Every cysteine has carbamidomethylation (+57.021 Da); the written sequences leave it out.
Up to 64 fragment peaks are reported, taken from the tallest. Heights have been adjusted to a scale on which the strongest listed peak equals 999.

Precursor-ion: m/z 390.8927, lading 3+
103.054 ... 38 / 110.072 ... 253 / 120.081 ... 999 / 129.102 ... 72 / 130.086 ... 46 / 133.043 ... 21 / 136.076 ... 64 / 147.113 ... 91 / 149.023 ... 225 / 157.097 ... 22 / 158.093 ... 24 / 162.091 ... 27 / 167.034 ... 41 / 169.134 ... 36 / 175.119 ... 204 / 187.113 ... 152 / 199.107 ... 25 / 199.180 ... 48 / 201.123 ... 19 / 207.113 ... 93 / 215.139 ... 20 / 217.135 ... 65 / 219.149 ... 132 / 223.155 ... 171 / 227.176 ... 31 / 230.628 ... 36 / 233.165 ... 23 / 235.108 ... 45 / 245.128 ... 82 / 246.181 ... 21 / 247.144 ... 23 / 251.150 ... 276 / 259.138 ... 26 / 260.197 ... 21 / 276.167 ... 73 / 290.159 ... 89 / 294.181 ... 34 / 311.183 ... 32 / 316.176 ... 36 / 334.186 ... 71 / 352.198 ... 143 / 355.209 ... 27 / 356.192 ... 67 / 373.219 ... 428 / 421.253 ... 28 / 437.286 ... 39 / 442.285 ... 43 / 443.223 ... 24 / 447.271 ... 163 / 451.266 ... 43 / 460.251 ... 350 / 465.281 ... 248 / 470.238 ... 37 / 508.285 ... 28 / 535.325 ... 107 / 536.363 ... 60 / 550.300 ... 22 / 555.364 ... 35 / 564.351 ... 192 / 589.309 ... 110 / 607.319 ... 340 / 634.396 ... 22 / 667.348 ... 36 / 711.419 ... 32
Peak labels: imm(H) at 110.072; imm(F) at 120.081; y1-NH3 at 158.093; y1 at 175.119; y3^2 at 187.113; internal PT at 199.107; internal FS-CO at 207.113; internal IT at 215.139; internal VF-CO at 219.149; a2 at 223.155; y4^2 at 230.628; internal FS at 235.108; internal VF at 247.144; b2 at 251.150; y2-NH3 at 259.138; y2 at 276.167; b3-H2O at 334.186; b3 at 352.198; y3-H2O at 355.209; y3-NH3 at 356.192; y3 at 373.219; a4 at 437.286; y4-NH3 at 443.223; b4-H2O at 447.271; y4 at 460.251; b4 at 465.281; b5 at 564.351; y5-H2O at 589.309; y5 at 607.319; b6 at 711.419
Peptide: HITLVFSPTR
How sure: confident
Other candidates: n/a
Modified residues: none
Calculated monoisotopic mass: 1169.6557 Da
Precursor mass error: +0.5 ppm
Cleavages seen: 8 of 9
Protein's organism: Mus musculus
Precursor neutral mass: 1169.656 Da
Stretches of unproven order: H1-I2

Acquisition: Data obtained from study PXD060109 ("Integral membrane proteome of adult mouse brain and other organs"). In terms of species, the sample is from Mus musculus. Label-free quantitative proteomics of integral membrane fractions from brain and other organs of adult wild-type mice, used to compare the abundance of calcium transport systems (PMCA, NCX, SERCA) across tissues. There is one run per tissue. Conditions of this sample: genotype: wild type; material: intestine; extract: integral membrane fraction (carbonate-extracted); time: adult. The protein sample was treated with trypsin for digestion.